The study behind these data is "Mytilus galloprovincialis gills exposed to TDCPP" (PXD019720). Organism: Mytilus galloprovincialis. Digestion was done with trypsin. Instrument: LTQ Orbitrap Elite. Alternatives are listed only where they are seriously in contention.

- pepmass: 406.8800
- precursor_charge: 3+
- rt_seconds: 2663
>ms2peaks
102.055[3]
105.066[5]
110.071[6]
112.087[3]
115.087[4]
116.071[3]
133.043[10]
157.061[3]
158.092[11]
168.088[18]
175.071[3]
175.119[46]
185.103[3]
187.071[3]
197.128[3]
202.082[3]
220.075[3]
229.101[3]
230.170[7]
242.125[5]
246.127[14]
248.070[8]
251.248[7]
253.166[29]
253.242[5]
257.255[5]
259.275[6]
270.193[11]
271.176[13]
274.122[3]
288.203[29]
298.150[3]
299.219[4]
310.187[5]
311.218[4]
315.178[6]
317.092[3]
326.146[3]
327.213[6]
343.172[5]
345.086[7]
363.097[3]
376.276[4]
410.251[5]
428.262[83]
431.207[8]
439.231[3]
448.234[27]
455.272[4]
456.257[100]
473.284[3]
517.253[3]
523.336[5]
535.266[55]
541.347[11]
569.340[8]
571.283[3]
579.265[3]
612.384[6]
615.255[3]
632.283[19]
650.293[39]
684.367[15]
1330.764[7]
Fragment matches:
- y1 +R, 175.119
- y2 +L, 288.203
- y3 +C(cam), 448.234
- y4 +S, 535.266
- y5 +D, 650.293
- b2 +LR, 270.193
- b3 +G, 327.213
- b4 +E, 456.257
- b5 +I, 569.340
- b6 +D, 684.367
- y1-NH3, 158.092
- y2-NH3, 271.176
- y3-NH3, 431.207
- y4-H2O, 517.253
- y5-H2O, 632.283
- b2-NH3, 253.166
- b3-NH3, 310.187
- b4-NH3, 439.231
- a3, 299.219
- a4, 428.262
- a5, 541.347
- GE internal, 187.071
- SC(cam)-CO internal, 220.075
- C(cam)L-CO internal, 246.127
- SC(cam) internal, 248.070
- C(cam)L internal, 274.122
- RGE internal, 343.172
- DSC(cam)-H2O internal, 345.086
- DSC(cam) internal, 363.097
- immonium E, 102.055
- immonium R-NH3, 112.087
- immonium C(cam), 133.043
Likeliest peptide: LRGEIDSC(cam)LR [confident]
Bond coverage: 8 of 9; Protein's organism: Mytilus galloprovincialis; Observed mass: 1217.618 Da